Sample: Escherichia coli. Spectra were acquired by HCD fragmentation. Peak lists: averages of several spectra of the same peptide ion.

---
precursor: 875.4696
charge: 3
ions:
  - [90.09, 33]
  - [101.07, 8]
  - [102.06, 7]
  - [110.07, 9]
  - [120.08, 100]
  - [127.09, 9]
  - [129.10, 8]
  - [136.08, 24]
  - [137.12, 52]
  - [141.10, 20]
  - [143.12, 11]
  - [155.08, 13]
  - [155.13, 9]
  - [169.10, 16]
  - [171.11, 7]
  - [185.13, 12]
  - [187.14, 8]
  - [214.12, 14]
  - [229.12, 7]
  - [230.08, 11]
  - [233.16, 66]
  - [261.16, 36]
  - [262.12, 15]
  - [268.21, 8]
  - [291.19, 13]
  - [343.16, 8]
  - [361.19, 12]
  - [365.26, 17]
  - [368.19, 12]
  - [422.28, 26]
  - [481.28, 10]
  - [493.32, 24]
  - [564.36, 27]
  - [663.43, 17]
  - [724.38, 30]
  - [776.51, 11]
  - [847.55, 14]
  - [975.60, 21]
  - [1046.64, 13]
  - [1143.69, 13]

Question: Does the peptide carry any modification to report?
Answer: Yes; a heavy SILAC label on K8 and a heavy SILAC label on K24.

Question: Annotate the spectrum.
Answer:
268.21,y_2
365.26,y_3
422.28,y_4
493.32,y_5
564.36,y_6
663.43,y_7
776.51,y_8
847.55,y_9
975.60,y_11
1046.64,y_12
1143.69,y_13
261.16,b_2
233.16,a_2
127.09,int GP-CO
141.10,int PA-CO
143.12,int VA-CO
155.08,int GP
169.10,int PA
171.11,int VA
185.13,int AL
229.12,int ID
230.08,int DN
262.12,int NF
291.19,int GPK(+8.01)
343.16,int IDN
368.19,int PAGAA
481.28,int PAGAAL
120.08,Imm-F
136.08,Imm-Y

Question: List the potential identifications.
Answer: LFIDNFDK(+8.01)YTDTPAGAALVAAGPK(+8.01)L
Confidence: 99%

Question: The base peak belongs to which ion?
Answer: You are looking at Imm-F at m/z 120.08, which corresponds to the immonium ion of phenylalanine.